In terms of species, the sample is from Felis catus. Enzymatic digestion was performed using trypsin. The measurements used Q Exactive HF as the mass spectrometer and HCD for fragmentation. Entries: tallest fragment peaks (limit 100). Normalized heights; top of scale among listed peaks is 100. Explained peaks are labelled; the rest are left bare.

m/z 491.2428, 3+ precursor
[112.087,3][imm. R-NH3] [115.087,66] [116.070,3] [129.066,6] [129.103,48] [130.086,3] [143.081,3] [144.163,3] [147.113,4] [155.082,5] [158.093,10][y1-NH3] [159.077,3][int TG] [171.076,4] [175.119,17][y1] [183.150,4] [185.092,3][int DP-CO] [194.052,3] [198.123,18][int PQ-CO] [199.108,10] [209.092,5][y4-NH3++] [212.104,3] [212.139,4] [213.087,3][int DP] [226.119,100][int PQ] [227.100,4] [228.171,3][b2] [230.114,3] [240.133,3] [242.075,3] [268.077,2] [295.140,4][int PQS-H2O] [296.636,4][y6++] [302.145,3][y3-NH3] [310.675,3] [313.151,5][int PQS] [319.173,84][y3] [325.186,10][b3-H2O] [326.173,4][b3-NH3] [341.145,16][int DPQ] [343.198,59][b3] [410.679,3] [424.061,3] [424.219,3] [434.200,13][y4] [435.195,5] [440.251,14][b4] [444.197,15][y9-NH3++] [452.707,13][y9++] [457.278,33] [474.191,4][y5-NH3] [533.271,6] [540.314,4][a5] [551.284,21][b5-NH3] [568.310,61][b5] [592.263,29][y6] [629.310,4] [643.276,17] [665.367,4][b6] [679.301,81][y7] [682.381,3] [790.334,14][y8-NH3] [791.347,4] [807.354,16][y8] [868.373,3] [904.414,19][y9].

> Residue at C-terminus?
Arginine, written R.

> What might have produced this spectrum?
KVDPQPQSTGDGSR (prob. 0.99)